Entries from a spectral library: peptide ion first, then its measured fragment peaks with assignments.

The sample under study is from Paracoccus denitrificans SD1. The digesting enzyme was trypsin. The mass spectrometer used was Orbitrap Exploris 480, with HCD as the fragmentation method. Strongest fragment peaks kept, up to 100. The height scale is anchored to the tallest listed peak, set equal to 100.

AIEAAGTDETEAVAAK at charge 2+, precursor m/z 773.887
121.281: 5
129.102: 7 y1-H2O
129.175: 2
130.086: 5 y1-NH3
143.082: 2 int(AA)
147.113: 15 y1
155.082: 4
157.134: 100 a2
171.149: 51
173.092: 12 int(EA-CO)
183.077: 7 int(EA-H2O)
185.128: 89 b2
199.144: 35
201.087: 19 int(EA)
203.121: 3
204.135: 7
211.144: 3
214.119: 3
218.150: 11 y2
226.119: 4
229.118: 5
243.133: 7 int(IE)
254.113: 8 int(EAA-H2O)
256.165: 2
272.123: 13 int(EAA)
283.141: 3
283.175: 3
289.187: 34 y3
297.156: 3
300.155: 5 int(EAV)
301.187: 83
311.135: 4
312.118: 3
314.171: 57 b3
325.148: 5
327.204: 3
328.186: 13
329.147: 2 int(EAAG)
330.130: 4
340.187: 5
342.165: 7
343.161: 24
357.213: 5 a4
385.208: 38 b4
388.255: 13 y4
394.174: 3
399.225: 6
400.181: 4
411.227: 9
413.204: 4
428.250: 9 a5
429.198: 3
456.245: 10 b5
459.291: 13 y5
513.266: 3 b6
530.297: 5
537.259: 5 y11-H2O++
572.778: 10 y12-H2O++
581.782: 3 y12++
588.333: 6 y6
608.295: 3 y13-H2O++
645.273: 3
663.812: 5
686.264: 4
689.382: 12 y7
701.255: 3
704.272: 7
732.369: 3
757.299: 5
764.868: 3
785.326: 5
803.341: 5
818.427: 12 y8
829.337: 3
846.404: 7
856.360: 5
874.375: 7
900.360: 3
901.326: 2
927.413: 5
933.451: 28 y9
945.415: 7
961.439: 3
1016.445: 4
1018.456: 18
1034.500: 22 y10
1073.511: 10 y11-H2O
1091.521: 98 y11
1144.555: 8 y12-H2O
1145.543: 4
1147.493: 12
1162.558: 53 y12
1215.581: 4 y13-H2O
1218.537: 12
1233.594: 33 y13
1329.571: 3
1330.557: 3
1344.634: 7 y14-H2O
1347.578: 13
1362.639: 16 y14
Assignment confidence: probable